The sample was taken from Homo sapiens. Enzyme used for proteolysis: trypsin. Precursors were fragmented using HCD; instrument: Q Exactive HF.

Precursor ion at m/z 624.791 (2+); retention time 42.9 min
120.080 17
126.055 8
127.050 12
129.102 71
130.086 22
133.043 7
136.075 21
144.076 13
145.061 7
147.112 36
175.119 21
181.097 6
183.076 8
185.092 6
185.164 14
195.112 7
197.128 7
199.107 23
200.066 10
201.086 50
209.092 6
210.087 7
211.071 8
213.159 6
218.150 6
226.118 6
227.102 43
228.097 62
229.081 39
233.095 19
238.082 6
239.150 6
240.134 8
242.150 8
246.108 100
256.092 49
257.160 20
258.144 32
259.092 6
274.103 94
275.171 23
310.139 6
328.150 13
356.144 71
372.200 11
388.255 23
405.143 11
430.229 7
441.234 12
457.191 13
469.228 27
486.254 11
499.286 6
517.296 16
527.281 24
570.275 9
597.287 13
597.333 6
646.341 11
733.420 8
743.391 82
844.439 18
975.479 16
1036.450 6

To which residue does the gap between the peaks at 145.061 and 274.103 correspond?
The residue mass of glutamate (E) is 129.043, which matches the gap of 129.042.

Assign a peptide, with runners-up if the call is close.
(cam)-SEMTPEELQK, highly likely, 90%

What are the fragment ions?
129.102: y1-H2O; 130.086: y1-NH3; 145.061: b1; 147.112: y1; 181.097: internal-TP-H2O; 199.107: internal-TP; 209.092: internal-PE-H2O; 227.102: internal-PE; 233.095: internal-MT; 242.150: internal-LQ; 246.108: a2; 256.092: b2-H2O; 257.160: y2-H2O; 258.144: y2-NH3; 259.092: internal-EE; 274.103: b2; 275.171: y2; 310.139: internal-TPE-H2O; 328.150: internal-TPE; 356.144: internal-PEE; 372.200: y6++; 388.255: y3; 405.143: b3; 457.191: internal-TPEE; 469.228: internal-PEEL; 499.286: y4-H2O; 517.296: y4; 597.287: internal-PEELQ; 646.341: y5; 743.391: y6; 844.439: y7; 975.479: y8

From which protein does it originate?
Small nuclear ribonucleoprotein Sm D2 (SNRPD2, P62316), residues 9 to 18.

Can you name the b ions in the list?
b1, b2 and b3.

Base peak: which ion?
m/z 246.108 is identified as a2, representing the first 2 residues (SE), charge 1+, minus CO.